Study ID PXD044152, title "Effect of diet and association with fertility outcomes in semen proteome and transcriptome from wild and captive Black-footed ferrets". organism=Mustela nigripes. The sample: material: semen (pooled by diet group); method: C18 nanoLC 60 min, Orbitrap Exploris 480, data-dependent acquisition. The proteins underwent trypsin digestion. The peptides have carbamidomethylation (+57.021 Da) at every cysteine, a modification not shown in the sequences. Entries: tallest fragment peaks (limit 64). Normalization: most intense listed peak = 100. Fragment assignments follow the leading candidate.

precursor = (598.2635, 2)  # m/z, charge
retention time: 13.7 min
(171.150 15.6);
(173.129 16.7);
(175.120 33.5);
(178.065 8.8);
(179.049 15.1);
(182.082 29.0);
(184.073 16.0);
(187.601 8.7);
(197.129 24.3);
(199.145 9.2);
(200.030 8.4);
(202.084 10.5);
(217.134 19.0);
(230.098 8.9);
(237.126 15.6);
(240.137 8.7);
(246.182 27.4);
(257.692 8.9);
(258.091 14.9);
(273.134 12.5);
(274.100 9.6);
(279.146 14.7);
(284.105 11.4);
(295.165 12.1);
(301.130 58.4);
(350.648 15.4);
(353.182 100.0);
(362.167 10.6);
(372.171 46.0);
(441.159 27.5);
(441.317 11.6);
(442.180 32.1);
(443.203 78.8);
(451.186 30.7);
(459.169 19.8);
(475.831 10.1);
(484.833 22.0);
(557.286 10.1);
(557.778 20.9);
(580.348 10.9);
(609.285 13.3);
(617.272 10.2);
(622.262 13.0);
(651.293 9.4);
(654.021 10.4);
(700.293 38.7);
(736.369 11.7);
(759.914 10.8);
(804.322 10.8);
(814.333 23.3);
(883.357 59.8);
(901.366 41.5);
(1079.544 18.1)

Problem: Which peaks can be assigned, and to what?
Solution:
| m/z | ion |
|---|---|
| 182.082 | y1 |
| 295.165 | y2 |
| 301.130 | b2 |
| 372.171 | b3 |
| 443.203 | b4 |
| 700.293 | b6 |
| 350.648 | b6++ |
| 814.333 | b7 |
| 901.366 | b8 |
| 451.186 | b8++ |
| 883.357 | b8-H2O |
| 442.180 | b8-H2O++ |
| 273.134 | a2 |
| 184.073 | internal NS-H2O |
| 202.084 | internal NS |
| 230.098 | internal PC-CO |
| 240.137 | internal AAP |
| 258.091 | internal PC |
| 459.169 | internal PCNS |

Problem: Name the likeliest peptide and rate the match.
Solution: YHAAPCNSIY
P(correct): 99%
Competing matches: -

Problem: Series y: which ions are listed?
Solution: y1 and y2.

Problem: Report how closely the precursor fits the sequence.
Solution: From the calculated m/z, 598.2637, an error of -0.3 ppm follows.

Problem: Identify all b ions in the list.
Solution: b2, b3, b4, b6, b7 and b8.

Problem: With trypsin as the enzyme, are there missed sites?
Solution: None were missed.